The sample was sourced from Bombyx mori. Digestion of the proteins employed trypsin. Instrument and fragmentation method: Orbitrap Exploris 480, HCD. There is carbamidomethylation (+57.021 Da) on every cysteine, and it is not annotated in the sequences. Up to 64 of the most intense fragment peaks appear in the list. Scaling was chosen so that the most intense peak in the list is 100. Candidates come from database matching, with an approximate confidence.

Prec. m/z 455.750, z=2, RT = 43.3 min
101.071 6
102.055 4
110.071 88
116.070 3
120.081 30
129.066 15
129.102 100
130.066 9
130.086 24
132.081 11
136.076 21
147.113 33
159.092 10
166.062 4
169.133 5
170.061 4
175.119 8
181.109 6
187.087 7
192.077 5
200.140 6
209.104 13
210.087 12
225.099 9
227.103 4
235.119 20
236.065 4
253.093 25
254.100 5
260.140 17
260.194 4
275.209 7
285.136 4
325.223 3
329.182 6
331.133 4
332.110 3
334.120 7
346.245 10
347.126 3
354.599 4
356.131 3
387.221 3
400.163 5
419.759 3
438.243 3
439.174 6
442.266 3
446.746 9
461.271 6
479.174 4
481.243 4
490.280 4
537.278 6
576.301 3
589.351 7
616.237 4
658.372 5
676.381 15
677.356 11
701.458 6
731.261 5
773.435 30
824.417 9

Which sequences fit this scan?
HPSVLAMR
ID confidence: confident

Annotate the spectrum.
175.12: y_1 | 490.28: y_4 | 589.35: y_5 | 676.38: y_6 | 773.44: y_7 | 387.22: y_7(2+) | 235.12: b_2 | 658.37: y_6-H2O | 446.75: p-H2O(2+) | 110.07: immonium H
Likely co-fragmented peptide: TWDHFTDDAKK/3 at m/z 455.21, with 147.11: y_1 | 275.21: y_2 | 346.25: y_3 | 461.27: y_4 | 576.30: y_5 | 824.42: y_7